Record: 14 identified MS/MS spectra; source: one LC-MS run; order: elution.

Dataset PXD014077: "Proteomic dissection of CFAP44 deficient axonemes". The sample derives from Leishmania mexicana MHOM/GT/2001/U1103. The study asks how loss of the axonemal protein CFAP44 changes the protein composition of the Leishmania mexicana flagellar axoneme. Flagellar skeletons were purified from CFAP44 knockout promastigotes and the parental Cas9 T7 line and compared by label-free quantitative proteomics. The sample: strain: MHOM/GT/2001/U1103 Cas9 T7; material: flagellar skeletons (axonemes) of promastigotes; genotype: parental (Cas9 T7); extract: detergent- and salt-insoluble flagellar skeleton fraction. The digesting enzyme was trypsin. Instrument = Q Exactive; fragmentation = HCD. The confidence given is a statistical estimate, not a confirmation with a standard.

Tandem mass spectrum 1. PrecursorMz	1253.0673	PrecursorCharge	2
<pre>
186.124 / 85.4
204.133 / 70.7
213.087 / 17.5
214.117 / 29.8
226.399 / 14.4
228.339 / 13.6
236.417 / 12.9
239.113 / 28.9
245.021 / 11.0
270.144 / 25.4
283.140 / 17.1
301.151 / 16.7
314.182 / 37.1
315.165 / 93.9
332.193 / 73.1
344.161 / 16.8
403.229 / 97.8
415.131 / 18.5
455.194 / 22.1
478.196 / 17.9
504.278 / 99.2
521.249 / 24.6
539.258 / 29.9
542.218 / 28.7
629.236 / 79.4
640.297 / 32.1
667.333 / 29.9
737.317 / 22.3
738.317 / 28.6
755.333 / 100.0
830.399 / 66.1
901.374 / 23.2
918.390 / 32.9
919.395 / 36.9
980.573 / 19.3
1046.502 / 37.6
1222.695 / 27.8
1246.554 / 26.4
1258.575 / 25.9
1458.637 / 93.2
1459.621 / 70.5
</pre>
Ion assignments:
186.124	a2
204.133	y2
213.087	int PD
214.117	b2
239.113	int TH
283.140	b3-H2O
301.151	b3
314.182	y3-H2O
315.165	y3-NH3
332.193	y3
403.229	y4
504.278	y5
521.249	b5-H2O
539.258	b5
629.236	int PDATED
640.297	b6
667.333	y6
737.317	b7-H2O
738.317	b7-NH3
755.333	b7
830.399	y7
901.374	b8-NH3
918.390	b8
919.395	b16++
1046.502	b9
1246.554	y11
1258.575	b11
1458.637	y13
Possible sequences: {"NVSTHTDYKPDATEDYYTAQGK isolated at M+1": 0.99}

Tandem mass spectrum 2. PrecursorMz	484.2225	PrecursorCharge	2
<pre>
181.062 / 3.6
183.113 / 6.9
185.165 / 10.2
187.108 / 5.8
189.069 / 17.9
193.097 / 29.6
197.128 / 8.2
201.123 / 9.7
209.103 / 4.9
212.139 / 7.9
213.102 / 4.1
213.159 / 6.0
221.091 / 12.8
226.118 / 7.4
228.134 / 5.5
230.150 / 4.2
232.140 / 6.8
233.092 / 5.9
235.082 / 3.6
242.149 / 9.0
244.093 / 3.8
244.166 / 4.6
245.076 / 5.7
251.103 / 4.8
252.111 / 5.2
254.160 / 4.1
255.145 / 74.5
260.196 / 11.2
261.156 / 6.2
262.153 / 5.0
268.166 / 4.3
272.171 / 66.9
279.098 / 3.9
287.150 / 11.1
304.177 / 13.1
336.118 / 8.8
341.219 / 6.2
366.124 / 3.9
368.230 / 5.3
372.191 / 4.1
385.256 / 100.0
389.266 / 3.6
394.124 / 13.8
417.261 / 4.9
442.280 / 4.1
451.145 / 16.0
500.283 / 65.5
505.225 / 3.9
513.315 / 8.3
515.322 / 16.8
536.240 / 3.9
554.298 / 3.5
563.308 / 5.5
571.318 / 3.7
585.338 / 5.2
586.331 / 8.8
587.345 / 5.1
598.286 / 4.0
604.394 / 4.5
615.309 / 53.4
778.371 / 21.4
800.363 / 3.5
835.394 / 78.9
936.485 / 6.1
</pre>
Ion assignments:
189.069	b2
193.097	int GY-CO
221.091	int GY
251.103	int YD-CO
254.160	y2-H2O
255.145	y2-NH3
272.171	y2
279.098	int YD
336.118	int GYD
368.230	y3-NH3
385.256	y3
394.124	int YDD
451.145	int GYDD
500.283	y4
598.286	y5-NH3
615.309	y5
778.371	y6
835.394	y7
Possible sequences: {"MGYDDIPR isolated at M+1": 0.99}

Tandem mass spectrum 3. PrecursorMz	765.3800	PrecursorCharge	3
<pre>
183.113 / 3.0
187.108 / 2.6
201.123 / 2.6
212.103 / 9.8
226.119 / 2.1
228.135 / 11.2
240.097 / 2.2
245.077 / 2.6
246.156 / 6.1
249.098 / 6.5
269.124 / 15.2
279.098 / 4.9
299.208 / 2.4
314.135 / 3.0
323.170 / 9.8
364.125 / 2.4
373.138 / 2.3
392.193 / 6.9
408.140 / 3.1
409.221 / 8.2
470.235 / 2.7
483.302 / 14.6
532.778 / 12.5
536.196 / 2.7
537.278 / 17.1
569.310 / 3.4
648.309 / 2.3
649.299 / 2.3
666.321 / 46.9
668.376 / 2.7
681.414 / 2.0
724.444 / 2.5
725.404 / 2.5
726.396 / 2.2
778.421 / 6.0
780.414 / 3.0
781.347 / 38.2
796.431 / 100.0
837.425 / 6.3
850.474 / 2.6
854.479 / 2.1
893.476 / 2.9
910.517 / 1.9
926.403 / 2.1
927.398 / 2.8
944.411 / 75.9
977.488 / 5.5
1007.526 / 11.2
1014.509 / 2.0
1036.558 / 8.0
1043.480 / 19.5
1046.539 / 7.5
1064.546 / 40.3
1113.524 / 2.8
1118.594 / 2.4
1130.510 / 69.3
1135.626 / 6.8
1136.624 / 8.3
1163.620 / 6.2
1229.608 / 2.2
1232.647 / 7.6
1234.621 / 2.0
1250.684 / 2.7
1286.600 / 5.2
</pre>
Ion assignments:
187.108	int VS
212.103	int PN
228.135	b3
245.077	int DE
246.156	y2
269.124	int PNG
279.098	int YD
314.135	int PTD
373.138	int DEQ
392.193	y3-NH3
408.140	int YDE
409.221	y3
470.235	int RPTD
483.302	b5
532.778	b11++
536.196	int YDEQ
537.278	y4
648.309	y5-H2O
649.299	y5-NH3
666.321	y5
778.421	b8-H2O
781.347	y6
796.431	b8
893.476	b9
926.403	y7-H2O
927.398	y7-H2O M+1
944.411	y7
1007.526	b10
1036.558	a11
1043.480	y8
1046.539	b11-H2O
1064.546	b11
1130.510	y9
1135.626	a12
1136.624	a12 M+1
1163.620	b12
1232.647	b13-H2O
1286.600	y11
Possible sequences: {"AGVVRPTDPNGVSVYDEQYAR isolated at M+1": 0.99}

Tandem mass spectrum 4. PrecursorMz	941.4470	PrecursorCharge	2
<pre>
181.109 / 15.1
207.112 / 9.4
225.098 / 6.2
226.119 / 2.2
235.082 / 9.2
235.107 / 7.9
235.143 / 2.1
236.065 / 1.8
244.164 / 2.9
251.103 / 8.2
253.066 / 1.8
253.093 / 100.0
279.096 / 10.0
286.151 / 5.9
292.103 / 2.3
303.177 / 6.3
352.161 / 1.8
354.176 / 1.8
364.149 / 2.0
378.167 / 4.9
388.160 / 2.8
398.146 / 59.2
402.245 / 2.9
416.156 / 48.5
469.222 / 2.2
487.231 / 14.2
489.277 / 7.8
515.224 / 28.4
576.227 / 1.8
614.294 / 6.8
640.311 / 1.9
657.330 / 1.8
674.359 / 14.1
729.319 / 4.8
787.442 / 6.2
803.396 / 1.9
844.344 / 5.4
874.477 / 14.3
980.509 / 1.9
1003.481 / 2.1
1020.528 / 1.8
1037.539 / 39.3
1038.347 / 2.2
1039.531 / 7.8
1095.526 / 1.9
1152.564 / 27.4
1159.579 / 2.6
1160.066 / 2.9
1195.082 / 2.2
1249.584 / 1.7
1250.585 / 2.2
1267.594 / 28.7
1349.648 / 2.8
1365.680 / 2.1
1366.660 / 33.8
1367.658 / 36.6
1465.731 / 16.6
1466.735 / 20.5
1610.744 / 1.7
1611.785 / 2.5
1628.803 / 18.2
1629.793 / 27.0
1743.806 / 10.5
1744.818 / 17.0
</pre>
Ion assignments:
225.098	a2
235.082	b2-H2O
251.103	int YS
253.093	b2
279.096	int DY
286.151	y2-NH3
303.177	y2
378.167	int DYV
388.160	a3
398.146	b3-H2O
402.245	y3
416.156	b3
487.231	a4
489.277	y4
515.224	b4
614.294	b5
657.330	y6-NH3
674.359	y6
729.319	b6
787.442	y7
844.344	b7
874.477	y8
1037.539	y9
1152.564	y10
1249.584	y11-H2O
1250.585	y11-H2O M+1
1267.594	y11
1349.648	y12-NH3
1366.660	y12
1367.658	y12 M+1
1465.731	y13
1466.735	y13 M+1
1628.803	y14
1629.793	y14 M+1
1743.806	y15
1744.818	y15 M+1
Possible sequences: {"HDYVVDDYSLGQSVQR isolated at M+1": 0.99}

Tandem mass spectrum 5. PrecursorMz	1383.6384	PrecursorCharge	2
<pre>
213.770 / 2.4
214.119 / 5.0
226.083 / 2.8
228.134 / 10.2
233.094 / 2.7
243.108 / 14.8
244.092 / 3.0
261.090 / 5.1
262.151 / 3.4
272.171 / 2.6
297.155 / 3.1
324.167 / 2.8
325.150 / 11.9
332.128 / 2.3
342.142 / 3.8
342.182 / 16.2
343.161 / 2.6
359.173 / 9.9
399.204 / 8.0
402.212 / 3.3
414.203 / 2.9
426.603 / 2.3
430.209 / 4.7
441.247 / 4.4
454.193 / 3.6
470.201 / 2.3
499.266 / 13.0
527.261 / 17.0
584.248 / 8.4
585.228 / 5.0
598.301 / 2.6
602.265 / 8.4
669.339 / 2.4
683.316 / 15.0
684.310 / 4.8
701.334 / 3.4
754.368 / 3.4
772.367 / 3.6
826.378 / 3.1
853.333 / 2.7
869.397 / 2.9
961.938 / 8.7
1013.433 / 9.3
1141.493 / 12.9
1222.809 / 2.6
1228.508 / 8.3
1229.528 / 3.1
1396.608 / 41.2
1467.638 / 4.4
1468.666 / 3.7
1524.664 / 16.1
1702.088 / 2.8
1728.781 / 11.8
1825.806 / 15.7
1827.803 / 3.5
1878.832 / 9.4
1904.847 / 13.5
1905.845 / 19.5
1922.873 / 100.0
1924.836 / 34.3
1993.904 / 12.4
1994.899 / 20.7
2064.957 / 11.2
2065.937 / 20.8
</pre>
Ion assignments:
214.119	int NV
228.134	int VQ
233.094	a2
243.108	int QN
261.090	b2
262.151	y2
297.155	int GAPA
342.142	b3-H2O
359.173	int MVQ
399.204	int PPGF
430.209	int PGFGA
441.247	int VQNV
470.201	b4-H2O
527.261	int PPGFGA
584.248	b5-H2O
585.228	b5-NH3
602.265	b5
683.316	b6-H2O
684.310	b6-NH3
701.334	b6
754.368	b7-H2O
772.367	b7
826.378	b8-NH3
961.938	y21++
1013.433	y10
1141.493	y12
1228.508	y13
1396.608	y15
1467.638	y16
1524.664	y17
1728.781	y19
1825.806	y20
1904.847	y21-H2O
1905.845	y21-NH3
1922.873	y21
1993.904	y22
1994.899	y22 M+1
2064.957	y23
Possible sequences: {"EMVQNVAAPPGFGAPASGAGSSSC[+57.0215]TTASR isolated at M+1": 0.99}

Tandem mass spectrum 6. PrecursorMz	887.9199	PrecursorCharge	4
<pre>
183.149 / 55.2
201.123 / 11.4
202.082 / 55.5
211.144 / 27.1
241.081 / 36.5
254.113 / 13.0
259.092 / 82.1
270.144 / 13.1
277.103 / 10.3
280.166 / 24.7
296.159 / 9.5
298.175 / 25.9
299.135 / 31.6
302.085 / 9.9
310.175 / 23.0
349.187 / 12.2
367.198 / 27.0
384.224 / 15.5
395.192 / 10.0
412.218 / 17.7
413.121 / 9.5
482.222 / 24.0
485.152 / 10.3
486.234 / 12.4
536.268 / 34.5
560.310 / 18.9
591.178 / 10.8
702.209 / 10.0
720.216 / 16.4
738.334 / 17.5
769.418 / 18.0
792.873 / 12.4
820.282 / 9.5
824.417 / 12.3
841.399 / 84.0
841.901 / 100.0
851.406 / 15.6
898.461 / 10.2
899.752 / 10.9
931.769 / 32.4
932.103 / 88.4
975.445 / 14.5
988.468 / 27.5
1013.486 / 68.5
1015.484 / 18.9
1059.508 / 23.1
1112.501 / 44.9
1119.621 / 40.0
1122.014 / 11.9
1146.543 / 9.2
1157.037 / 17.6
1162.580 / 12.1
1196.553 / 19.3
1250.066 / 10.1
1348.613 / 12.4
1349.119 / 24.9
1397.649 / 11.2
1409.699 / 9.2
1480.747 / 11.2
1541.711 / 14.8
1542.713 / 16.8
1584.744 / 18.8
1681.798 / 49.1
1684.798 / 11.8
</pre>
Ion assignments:
202.082	b2
270.144	int PTA
280.166	int PLS-H2O
296.159	int PPT
298.175	int PLS
299.135	b3
367.198	int APPT
384.224	a4
395.192	b4-NH3
412.218	b4
482.222	b5-NH3
486.234	int PPYQ
536.268	y4
738.334	y6
792.873	y13++
841.399	y14++
841.901	y14++ M+1
851.406	y7
931.769	y25+++
932.103	y25+++ M+1
988.468	y8
1059.508	y9
1112.501	y19-NH3++
1196.553	y10
1348.613	b26++
1349.119	b26++ M+1
1584.744	y13
1681.798	y14
Possible sequences: {"SNPLSSPAPPTADATSYAHPPYQHAHLSDMVMR isolated at M+2": 0.90}

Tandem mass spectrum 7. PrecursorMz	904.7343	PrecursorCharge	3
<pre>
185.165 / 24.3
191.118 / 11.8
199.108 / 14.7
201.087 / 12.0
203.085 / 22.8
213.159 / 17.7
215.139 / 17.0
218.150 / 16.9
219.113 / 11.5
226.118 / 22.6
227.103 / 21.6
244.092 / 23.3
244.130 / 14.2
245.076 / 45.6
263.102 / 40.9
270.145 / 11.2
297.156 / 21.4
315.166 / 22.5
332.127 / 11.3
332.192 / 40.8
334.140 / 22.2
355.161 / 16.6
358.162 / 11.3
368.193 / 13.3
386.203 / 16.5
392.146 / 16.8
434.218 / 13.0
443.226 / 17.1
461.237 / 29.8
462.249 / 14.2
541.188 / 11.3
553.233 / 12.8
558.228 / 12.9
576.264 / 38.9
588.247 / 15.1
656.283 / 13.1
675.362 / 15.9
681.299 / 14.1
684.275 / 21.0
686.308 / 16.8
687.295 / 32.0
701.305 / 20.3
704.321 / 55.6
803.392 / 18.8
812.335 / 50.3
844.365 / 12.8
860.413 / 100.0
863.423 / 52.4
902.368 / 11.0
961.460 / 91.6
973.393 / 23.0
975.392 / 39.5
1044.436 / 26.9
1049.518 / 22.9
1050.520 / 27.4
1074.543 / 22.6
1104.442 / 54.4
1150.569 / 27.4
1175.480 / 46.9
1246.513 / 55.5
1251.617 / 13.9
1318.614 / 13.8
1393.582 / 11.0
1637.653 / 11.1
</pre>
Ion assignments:
191.118	int AF-CO
201.087	int AE
203.085	b2
215.139	int LT
218.150	y2
219.113	int AF
244.092	int QD
245.076	int DE
263.102	int FD
315.166	y3-NH3
332.127	b3
332.192	y3
334.140	int AFD
358.162	int DEL
386.203	int TGVQ
392.146	int FDE
443.226	y4-H2O
461.237	y4
558.228	int HQYE
576.264	y5
588.247	b10++
656.283	a6
684.275	b6
686.308	y6-H2O
687.295	y6-NH3
704.321	y6
803.392	y7
812.335	b7
860.413	y8
961.460	y9
975.392	b8
1074.543	y10
1104.442	b9
1175.480	b10
1246.513	b11
1318.614	y12
1393.582	b12
1637.653	b14
Possible sequences: {"MAEQSHQYEAAFDELTGVQDENAK isolated at M+1": 0.99}

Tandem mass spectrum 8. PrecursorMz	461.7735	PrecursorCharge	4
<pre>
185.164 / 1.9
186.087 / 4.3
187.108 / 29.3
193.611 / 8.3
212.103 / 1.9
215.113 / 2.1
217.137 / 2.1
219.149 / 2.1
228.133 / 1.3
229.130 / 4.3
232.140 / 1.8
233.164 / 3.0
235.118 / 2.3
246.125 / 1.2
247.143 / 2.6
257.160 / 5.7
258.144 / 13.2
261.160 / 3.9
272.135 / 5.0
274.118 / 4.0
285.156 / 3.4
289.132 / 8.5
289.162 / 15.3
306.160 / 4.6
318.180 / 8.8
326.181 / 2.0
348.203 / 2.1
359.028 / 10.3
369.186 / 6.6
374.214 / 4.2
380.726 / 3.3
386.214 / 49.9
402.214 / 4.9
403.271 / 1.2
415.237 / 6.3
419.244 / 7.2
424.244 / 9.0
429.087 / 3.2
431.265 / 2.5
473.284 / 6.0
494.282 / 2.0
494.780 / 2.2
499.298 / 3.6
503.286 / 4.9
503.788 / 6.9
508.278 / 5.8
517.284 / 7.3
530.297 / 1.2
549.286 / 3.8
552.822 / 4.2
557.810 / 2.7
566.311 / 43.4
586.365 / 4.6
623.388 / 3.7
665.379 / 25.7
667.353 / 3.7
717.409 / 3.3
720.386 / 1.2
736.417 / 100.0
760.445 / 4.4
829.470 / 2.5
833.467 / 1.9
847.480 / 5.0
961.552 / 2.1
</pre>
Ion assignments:
186.087	b3
193.611	y4++
212.103	int PGG
215.113	y2-NH3
228.133	int GAV
232.140	y2
247.143	b6-NH3++
257.160	a4
272.135	y3-NH3
285.156	b4
289.162	y3
348.203	int PIH
369.186	y4-NH3
380.726	b8++
386.214	y4
415.237	b9-H2O++
424.244	b9++
499.298	y5
508.278	b10-H2O++
517.284	b10++
557.810	b11-H2O++
623.388	b7
720.386	int PIHSWV
760.445	b8
829.470	b9-H2O
847.480	b9
Possible sequences: {"GGAVKPIHSWVLVLPGGR isolated at M+1": 0.99}

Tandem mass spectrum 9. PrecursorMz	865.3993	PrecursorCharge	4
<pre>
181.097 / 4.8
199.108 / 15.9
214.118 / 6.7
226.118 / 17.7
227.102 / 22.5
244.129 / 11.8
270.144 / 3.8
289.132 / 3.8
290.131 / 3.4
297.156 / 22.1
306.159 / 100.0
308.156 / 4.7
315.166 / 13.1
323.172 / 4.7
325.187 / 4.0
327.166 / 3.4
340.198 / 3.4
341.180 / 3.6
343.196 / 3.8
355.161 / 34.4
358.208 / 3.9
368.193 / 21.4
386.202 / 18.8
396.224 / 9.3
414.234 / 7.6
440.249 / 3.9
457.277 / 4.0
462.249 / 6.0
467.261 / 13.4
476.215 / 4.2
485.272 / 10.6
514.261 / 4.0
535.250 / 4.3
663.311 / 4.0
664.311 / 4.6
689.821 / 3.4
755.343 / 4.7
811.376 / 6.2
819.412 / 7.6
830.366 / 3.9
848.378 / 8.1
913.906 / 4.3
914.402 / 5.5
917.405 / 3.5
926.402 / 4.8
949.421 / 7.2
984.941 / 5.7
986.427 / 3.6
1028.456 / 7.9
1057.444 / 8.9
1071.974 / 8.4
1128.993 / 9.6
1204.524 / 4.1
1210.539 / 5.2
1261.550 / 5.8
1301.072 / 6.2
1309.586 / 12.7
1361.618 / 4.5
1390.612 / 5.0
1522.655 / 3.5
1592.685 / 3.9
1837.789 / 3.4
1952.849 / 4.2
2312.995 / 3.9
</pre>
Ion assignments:
181.097	int PT-H2O
199.108	int PT
214.118	b3
226.118	int QP
227.102	int PE
244.129	int AAT
289.132	y2-NH3
297.156	b4-H2O
306.159	y2
315.166	b4
327.166	int QPT
343.196	int ATAV
355.161	int PEQ
358.208	a5
368.193	b5-H2O
386.202	b5
457.277	a6
467.261	b6-H2O
476.215	int PTYN
485.272	b6
514.261	int DREL
663.311	y5
664.311	y5 M+1
689.821	y11++
755.343	y12++
819.412	y6
848.378	y13++
913.906	y14++
914.402	y14++ M+1
917.405	y7-NH3
949.421	y15++
984.941	y16++
1028.456	y17++
1071.974	y18++
1128.993	y19++
1210.539	y20++
1301.072	y22-NH3++
1309.586	y22++
1361.618	y11-NH3
Possible sequences: {"AAATAVPEQPTYNSSAAMWMTTNQDRELDMR isolated at M+2": 0.98}

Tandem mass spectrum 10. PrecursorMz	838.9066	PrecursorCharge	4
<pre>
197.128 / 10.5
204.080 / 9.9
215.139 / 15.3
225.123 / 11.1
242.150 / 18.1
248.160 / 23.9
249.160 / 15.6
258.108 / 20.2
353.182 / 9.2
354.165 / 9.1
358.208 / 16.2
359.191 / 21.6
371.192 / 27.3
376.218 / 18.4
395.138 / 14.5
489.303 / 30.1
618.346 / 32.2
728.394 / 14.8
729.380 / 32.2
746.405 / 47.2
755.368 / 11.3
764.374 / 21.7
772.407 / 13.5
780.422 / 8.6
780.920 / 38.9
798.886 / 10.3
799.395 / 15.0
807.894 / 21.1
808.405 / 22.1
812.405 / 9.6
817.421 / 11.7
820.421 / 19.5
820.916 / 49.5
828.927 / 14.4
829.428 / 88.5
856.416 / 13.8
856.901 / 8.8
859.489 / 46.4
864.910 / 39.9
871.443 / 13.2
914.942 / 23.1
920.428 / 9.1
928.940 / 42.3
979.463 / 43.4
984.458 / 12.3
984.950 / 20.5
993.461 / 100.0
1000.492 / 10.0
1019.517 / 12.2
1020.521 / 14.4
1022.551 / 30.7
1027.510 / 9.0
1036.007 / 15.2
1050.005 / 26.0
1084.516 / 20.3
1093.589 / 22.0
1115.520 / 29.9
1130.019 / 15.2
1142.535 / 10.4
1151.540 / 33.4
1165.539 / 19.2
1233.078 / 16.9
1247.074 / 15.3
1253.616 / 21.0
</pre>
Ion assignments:
215.139	a2
225.123	b2-H2O
242.150	int IQ
248.160	y2
258.108	int QE
353.182	int QEL-H2O
354.165	b3-H2O
358.208	y3-H2O
359.191	y3-NH3
371.192	int QEL
376.218	y3
395.138	int C[+57.0215]AY
489.303	y4
618.346	y5
728.394	y6-H2O
729.380	y6-NH3
746.405	y6
755.368	b12-H2O++
764.374	b12++
798.886	b13-H2O++
807.894	b13++
812.405	y13++
859.489	y7
864.910	b14++
920.428	b15-NH3++
928.940	b15++
984.458	b16-H2O++
984.950	b16-NH3++
993.461	b16++
1000.492	b8
1022.551	y8
1050.005	b17++
1093.589	y9
1115.520	b9
1130.019	b18++
1165.539	b19++
1247.074	b20++
1253.616	y10
Possible sequences: {"EIERTLEEDRQQSNQELC[+57.0215]AYIQELQTK isolated at M+1": 0.99}

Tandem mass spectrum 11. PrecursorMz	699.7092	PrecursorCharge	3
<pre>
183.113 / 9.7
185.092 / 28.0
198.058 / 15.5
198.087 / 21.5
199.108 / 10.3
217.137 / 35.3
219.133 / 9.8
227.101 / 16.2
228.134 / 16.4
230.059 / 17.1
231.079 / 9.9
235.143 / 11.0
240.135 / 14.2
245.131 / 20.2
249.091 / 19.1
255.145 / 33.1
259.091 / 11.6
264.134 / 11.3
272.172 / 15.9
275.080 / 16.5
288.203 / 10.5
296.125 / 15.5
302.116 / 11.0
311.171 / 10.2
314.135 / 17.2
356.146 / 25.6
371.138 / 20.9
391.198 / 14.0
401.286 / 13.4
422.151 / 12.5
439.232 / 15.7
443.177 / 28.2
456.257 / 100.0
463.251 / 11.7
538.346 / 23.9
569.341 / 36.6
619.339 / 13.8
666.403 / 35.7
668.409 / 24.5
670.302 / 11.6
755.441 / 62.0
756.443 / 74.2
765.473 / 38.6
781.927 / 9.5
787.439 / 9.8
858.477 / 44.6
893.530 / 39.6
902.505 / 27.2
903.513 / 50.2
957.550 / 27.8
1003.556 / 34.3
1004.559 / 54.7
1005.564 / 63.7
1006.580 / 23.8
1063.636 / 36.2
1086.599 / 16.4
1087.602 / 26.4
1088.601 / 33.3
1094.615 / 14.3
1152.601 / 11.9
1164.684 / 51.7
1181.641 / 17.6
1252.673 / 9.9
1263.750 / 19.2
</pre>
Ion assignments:
185.092	b2
288.203	y2
296.125	b3-H2O
314.135	b3
356.146	int PEE
391.198	int VQY
401.286	y3
443.177	b4
538.346	y4
666.403	y5
670.302	b6
765.473	y6
893.530	y7
1063.636	y9
1164.684	y10
1263.750	y11
Possible sequences: {"SPEEVQYVTGLQVQHLLR isolated at M+1": 0.99}

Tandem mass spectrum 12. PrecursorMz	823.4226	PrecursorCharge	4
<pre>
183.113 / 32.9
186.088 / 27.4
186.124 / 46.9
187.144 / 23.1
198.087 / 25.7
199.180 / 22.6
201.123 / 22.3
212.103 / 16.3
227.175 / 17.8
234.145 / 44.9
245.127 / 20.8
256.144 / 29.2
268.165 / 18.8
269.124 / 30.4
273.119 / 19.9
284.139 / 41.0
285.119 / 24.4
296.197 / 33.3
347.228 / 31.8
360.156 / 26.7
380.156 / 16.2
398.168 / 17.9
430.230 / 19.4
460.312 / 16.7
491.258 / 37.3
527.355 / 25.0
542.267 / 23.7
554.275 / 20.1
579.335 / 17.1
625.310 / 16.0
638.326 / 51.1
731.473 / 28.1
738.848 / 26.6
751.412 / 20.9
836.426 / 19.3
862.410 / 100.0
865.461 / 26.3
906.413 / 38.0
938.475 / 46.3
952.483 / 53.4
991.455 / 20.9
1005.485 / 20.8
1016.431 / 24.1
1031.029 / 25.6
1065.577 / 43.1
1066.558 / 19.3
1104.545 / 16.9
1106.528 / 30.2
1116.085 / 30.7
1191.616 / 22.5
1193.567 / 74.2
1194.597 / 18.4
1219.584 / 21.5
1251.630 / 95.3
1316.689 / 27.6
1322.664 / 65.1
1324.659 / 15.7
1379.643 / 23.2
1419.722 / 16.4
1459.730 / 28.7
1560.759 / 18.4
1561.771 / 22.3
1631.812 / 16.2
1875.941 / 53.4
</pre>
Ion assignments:
186.088	int GGA
245.127	a3
273.119	b3
491.258	y5
554.275	int PFATH
625.310	int PFATHA
638.326	y6
751.412	y7
865.461	y8
938.475	y18++
952.483	y9
1031.029	y20++
1065.577	y10
1104.545	b25-NH3++
1116.085	y22++
1194.597	y11
1251.630	y12
1316.689	y27++
1322.664	y13
1459.730	y14
1560.759	y15
1561.771	y15 M+1
1631.812	y16
1875.941	y18
Possible sequences: {"SGQGGATVGSASVGIGKPFATHAGELSNLFSAASR isolated at M+1": 0.99}

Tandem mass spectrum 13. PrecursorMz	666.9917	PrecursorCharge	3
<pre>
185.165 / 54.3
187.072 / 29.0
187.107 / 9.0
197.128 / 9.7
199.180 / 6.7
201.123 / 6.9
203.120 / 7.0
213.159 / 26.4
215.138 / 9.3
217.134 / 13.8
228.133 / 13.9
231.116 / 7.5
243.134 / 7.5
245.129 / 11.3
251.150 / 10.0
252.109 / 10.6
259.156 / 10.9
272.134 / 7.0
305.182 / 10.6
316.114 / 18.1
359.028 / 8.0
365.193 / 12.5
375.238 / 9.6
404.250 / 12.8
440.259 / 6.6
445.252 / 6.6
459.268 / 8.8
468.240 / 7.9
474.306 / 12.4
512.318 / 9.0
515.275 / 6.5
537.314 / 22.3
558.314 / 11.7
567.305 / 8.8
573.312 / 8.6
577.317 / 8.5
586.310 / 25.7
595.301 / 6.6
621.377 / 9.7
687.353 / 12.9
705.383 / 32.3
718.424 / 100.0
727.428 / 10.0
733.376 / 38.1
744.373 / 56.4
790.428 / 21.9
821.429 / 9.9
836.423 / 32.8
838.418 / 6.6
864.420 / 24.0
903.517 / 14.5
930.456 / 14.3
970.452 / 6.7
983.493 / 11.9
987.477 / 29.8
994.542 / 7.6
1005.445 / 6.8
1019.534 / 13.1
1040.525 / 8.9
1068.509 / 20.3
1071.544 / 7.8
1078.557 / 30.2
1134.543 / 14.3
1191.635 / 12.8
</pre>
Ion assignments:
272.134	y2-NH3
459.268	y4
515.275	b5
558.314	a6
573.312	y5
586.310	b6
687.353	y6
705.383	a7
733.376	b7
744.373	y7
836.423	a8
864.420	b8
930.456	y8
970.452	y9-NH3
987.477	y9
1068.509	b10
1134.543	y10
Possible sequences: {"RFPGGAFMFGWGNNGLNR isolated at M+1": 0.99}

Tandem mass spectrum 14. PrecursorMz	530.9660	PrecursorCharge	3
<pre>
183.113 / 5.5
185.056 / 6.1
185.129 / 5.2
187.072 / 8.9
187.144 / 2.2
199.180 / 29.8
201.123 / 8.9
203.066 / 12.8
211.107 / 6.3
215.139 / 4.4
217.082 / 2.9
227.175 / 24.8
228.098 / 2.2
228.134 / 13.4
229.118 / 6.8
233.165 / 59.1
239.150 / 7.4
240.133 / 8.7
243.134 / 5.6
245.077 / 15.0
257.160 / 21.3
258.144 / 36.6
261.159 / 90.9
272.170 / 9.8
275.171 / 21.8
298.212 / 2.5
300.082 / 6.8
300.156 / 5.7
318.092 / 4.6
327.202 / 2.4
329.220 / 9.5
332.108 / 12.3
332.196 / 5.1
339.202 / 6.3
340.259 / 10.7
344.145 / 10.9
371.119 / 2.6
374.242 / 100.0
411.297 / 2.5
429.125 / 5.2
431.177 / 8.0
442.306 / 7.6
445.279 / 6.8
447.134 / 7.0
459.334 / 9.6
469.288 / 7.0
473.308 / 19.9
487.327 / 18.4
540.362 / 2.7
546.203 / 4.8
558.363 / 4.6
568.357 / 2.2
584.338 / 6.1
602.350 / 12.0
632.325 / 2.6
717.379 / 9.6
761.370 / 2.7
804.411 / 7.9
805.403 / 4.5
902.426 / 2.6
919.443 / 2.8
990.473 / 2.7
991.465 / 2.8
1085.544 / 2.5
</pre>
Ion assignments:
185.056	int DS-H2O
185.129	int LA
187.072	int AD
199.180	int LL-CO
201.123	int EV-CO
203.066	int DS
211.107	int EV-H2O
217.082	int DE-CO
227.175	int LL
228.134	int VQ
229.118	int EV
233.165	a2
245.077	int DE
257.160	y2-H2O
258.144	y2-NH3
261.159	b2
275.171	y2
298.212	int LLA
300.082	int DSD-H2O
300.156	int LAD
318.092	int DSD
327.202	int VVQ
332.108	int SDE
340.259	int LLL
344.145	int DEV
374.242	b3
411.297	int LLLA
431.177	int SDEV
447.134	int DSDE
459.334	a4
473.308	y4
487.327	b4
584.338	y5-H2O
602.350	y5
717.379	y6
804.411	y7
919.443	y8
990.473	y9
1085.544	y10-H2O
Possible sequences: {"IFLLLADSDEVVQK isolated at M+1": 0.99}